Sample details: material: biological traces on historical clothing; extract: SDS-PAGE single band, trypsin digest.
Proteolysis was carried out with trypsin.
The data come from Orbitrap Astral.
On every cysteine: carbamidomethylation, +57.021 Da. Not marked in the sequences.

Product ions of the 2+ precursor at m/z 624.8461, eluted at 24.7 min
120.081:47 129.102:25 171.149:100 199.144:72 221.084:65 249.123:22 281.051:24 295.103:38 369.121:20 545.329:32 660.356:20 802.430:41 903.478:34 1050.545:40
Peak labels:
| m/z | ion |
|---|---|
| 171.149 | a2 |
| 199.144 | b2 |
| 120.081 | Imm-F |
| 802.430 | y8 |
| 1050.545 | y10 |
| 903.478 | y9 |
| 545.329 | y5 |
| 129.102 | y1-H2O |
| 249.123 | int. FT |
| 660.356 | y6 |
Possible sequences:
1. VVFTAADADVIK, 0.90
Modified residues: none
Elemental formula: C57H93N13O18
Mass error: +1.2 ppm
Intensity explained: 75%
Measured neutral mass: 1247.678 Da
Residues the ladder does not order: A8-K12